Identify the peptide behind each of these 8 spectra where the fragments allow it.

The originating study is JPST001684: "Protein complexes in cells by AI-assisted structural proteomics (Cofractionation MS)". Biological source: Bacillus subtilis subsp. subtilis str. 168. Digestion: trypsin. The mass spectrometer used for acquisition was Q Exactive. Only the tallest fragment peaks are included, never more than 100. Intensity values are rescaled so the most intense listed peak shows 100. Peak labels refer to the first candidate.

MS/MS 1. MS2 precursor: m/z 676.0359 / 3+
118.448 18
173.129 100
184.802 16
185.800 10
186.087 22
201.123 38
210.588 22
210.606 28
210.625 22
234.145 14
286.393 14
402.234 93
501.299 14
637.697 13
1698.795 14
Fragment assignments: 173.129 is a2 | 186.087 is int GQ | 201.123 is b2 | 234.145 is y2 | 402.234 is y4 | 501.299 is y5
Peptide call: SLSINSVNGQGLNQIVPASK
Match probability: 60%
Lower-ranked matches: anything else, 40%

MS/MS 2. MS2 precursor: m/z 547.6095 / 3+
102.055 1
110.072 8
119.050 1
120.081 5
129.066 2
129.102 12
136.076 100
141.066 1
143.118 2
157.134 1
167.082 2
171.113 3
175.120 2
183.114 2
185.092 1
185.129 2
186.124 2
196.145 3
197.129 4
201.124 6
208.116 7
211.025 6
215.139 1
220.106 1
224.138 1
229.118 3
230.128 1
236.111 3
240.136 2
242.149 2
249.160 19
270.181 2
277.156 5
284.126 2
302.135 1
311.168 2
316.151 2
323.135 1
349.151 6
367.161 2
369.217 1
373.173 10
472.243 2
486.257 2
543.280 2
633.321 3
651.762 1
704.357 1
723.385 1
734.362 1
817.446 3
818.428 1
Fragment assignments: 102.055 is imm(E) | 136.076 is imm(Y) | 143.118 is int LG-CO | 167.082 is int SP-H2O | 171.113 is int LG | 175.120 is y1 | 183.114 is int LS-H2O | 185.092 is int SP | 201.124 is int LS | 249.160 is int YI-CO | 277.156 is int YI | 284.126 is b3-H2O | 302.135 is b3 | 472.243 is b5
Peptide call: TAELGYEYIELSPR
Match probability: 60%
Lower-ranked matches: anything else, 40%

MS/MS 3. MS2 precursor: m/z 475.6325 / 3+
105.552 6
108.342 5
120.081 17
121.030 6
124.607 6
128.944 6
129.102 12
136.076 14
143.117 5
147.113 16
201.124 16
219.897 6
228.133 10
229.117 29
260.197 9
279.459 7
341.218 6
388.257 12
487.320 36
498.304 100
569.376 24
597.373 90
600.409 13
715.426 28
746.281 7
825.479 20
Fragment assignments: 120.081 is b2-NH3++ | 129.102 is y1-H2O | 147.113 is y1 | 201.124 is int EV-CO | 228.133 is int VQ | 229.117 is int EV | 260.197 is y2 | 341.218 is int LVQ | 388.257 is y3 | 487.320 is y4 | 498.304 is b4 | 569.376 is a5 | 597.373 is b5 | 600.409 is y5 | 715.426 is y6 | 825.479 is b7
Peptide call: RVLEVLDLVQLK
Match probability: 99%
Lower-ranked matches: -

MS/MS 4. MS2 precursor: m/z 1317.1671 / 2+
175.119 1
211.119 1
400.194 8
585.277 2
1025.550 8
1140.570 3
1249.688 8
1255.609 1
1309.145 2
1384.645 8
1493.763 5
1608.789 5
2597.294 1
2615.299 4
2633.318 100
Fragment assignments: 175.119 is y1 | 211.119 is b2-NH3 | 400.194 is b4 | 585.277 is b6 | 1025.550 is y11 | 1140.570 is y12 | 1249.688 is b12 | 1255.609 is y13 | 1384.645 is y14 | 1493.763 is b14 | 1608.789 is b15 | 2633.318 is prec
Peptide call: ARGDANPILLIDEDDVTAGHAASVGR
Match probability: 90%
Lower-ranked matches: -

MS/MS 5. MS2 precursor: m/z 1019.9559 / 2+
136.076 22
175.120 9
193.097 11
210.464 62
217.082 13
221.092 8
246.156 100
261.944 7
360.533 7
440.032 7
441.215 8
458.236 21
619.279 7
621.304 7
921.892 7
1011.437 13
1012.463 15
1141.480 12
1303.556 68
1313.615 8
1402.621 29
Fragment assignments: 136.076 is imm(Y) | 175.120 is y1 | 193.097 is a2 | 217.082 is int DT | 221.092 is b2 | 246.156 is y2 | 441.215 is y4-NH3 | 458.236 is y4 | 619.279 is b6-H2O | 621.304 is y5 | 1011.437 is y8 | 1303.556 is y10 | 1402.621 is y11
Peptide call: GYDTSIVYEFNEYPDAR
Match probability: 99%
Lower-ranked matches: -

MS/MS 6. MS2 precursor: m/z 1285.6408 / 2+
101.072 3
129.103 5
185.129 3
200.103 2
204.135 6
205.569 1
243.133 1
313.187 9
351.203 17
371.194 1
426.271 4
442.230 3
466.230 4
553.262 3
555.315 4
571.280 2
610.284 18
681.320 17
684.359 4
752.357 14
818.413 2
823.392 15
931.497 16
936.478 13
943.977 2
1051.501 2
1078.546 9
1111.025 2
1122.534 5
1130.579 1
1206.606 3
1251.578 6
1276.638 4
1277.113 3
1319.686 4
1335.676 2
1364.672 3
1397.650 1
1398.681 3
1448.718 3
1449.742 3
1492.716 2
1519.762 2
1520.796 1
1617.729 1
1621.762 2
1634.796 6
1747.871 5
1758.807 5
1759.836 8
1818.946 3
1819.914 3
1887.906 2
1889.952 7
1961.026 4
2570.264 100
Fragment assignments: 101.072 is imm(Q) | 129.103 is y1-H2O | 185.129 is b2 | 200.103 is int AQ | 204.135 is y2 | 243.133 is int LE | 313.187 is b3 | 351.203 is y3 | 371.194 is int QLE | 426.271 is b4 | 442.230 is int AQLE | 466.230 is y4 | 553.262 is y5 | 555.315 is b5 | 610.284 is y6 | 681.320 is y7 | 684.359 is b6 | 752.357 is y8 | 823.392 is y9 | 931.497 is b8-H2O | 936.478 is y10 | 943.977 is y18++ | 1051.501 is y11 | 1078.546 is b9 | 1122.534 is y12 | 1206.606 is b10 | 1251.578 is y13 | 1276.638 is prec-H2O++ | 1277.113 is prec-NH3++ | 1319.686 is b11 | 1364.672 is y14 | 1448.718 is b12 | 1492.716 is y15 | 1519.762 is b13 | 1621.762 is y16 | 1634.796 is b14 | 1747.871 is b15 | 1758.807 is y17 | 1818.946 is b16 | 1889.952 is b17 | 1961.026 is b18 | 2570.264 is prec
Peptide call: IAQLEEKHEQLEADIAAAGSDFGK
Match probability: 99%
Lower-ranked matches: -

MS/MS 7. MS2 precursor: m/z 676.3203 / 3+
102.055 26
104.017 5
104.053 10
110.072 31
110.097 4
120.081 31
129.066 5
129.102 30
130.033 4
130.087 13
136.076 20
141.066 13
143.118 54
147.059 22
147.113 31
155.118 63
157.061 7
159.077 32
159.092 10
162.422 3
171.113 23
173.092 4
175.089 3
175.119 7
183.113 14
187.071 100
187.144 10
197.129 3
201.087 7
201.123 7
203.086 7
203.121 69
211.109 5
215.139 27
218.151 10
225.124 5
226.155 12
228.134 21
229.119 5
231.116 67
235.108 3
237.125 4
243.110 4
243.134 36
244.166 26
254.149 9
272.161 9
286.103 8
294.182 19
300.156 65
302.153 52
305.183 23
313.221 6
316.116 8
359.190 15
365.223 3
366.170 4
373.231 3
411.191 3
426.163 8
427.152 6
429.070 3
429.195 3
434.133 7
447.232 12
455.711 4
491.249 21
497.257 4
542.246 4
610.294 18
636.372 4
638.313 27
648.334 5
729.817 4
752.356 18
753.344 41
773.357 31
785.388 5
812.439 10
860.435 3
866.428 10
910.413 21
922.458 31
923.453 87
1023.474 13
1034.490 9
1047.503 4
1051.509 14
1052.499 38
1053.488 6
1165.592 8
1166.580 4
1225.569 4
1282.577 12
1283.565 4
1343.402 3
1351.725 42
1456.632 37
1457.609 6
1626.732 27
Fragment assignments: 104.053 is imm(M) | 110.072 is imm(H) | 136.076 is imm(Y) | 175.119 is y1 | 203.121 is a2 | 228.134 is int AVG | 231.116 is b2 | 302.153 is b3 | 434.133 is int C[+71.0371]GSD | 447.232 is y4 | 455.711 is y7++ | 610.294 is y5 | 773.357 is y6 | 910.413 is y7 | 1225.569 is y10 | 1282.577 is y11 | 1456.632 is y12 | 1626.732 is y14
Peptide call: VMAVGIC[+71.0371]GSDLHYYTNGR
Match probability: 90%
Lower-ranked matches: -

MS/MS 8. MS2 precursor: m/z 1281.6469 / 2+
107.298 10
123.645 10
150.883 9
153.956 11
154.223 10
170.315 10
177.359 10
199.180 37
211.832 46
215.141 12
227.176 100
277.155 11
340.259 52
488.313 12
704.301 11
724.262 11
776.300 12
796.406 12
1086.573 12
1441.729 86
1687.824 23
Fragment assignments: 199.180 is a2 | 227.176 is b2 | 277.155 is int LY | 340.259 is b3 | 488.313 is y4 | 1441.729 is y12 | 1687.824 is y14
Peptide call: LLLYTDGVMDPTASC[+71.0371]YLFDLLK
Match probability: 60%
Lower-ranked matches: anything else, 40%